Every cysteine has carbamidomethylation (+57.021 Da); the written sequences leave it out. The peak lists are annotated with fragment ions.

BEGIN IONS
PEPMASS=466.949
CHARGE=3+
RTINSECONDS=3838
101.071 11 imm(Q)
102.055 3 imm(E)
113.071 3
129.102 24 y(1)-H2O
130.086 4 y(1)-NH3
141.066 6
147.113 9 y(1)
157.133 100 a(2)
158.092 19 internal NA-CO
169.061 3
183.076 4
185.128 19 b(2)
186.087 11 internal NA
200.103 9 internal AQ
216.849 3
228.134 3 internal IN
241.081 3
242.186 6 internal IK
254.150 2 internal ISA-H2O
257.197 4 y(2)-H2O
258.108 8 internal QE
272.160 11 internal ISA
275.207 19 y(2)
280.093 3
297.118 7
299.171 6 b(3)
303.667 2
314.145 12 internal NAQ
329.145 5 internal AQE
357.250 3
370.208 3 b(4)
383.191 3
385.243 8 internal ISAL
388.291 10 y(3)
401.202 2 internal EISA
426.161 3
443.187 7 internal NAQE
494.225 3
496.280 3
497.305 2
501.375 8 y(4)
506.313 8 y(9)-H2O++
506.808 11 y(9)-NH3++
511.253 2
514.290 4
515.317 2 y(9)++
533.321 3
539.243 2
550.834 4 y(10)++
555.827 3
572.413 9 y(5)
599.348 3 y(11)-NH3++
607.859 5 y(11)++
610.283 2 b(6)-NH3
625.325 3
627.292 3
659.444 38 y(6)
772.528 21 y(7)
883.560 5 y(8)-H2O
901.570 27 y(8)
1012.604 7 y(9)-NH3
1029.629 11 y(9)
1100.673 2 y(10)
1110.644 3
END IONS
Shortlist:
- AINAQEISALIKK 99%
Mods: none | Explained intensity: 87% | Backbone bonds with an ion: 11 of 12 | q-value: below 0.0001 | From protein: ATP synthase subunit alpha (atpA, P95787) | Location: 2-14 | Neutral mass: 1397.825 Da

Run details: Organism: Streptococcus mutans serotype C. Recorded for this sample: material: cytoplasmic membrane; medium: Terleckyj defined medium; genotype: wild type. The digesting enzyme was trypsin. Instrument: Q Exactive HF.